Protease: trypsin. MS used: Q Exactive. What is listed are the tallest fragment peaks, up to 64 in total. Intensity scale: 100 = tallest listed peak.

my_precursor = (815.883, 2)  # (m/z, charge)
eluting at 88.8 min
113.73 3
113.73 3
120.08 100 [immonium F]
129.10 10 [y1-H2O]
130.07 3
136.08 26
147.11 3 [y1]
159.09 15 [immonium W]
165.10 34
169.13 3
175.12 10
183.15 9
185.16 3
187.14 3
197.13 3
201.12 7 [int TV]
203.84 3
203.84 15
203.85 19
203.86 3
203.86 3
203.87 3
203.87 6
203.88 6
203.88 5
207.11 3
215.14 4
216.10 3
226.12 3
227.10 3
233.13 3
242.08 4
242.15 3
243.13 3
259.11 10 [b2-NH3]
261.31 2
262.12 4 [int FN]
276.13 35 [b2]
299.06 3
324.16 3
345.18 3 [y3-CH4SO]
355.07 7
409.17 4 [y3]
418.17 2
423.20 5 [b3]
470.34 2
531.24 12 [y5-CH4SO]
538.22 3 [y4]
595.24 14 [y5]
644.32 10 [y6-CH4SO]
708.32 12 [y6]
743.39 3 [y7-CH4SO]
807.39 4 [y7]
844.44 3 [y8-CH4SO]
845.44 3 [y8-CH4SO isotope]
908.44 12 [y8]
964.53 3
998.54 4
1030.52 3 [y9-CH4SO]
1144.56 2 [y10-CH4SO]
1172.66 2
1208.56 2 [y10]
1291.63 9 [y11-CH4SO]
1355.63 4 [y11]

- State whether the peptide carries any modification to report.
  Yes. What should be reported: deamidation on Q10 and oxidation on M11.

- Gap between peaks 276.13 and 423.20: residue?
  The match is phenylalanine (F): gap 147.07, residue mass 147.07.

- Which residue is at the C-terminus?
  It is lysine (K).

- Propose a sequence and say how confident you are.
  FQFNWTVLGQ(deam)M(ox)DK
Estimated confidence: near certain, 99%
Alternative assignments: -

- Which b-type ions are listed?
  b2 and b3.

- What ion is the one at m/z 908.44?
  You are looking at y8 at m/z 908.44, which corresponds to the last 8 residues (TVLGQMDK), charge 1+.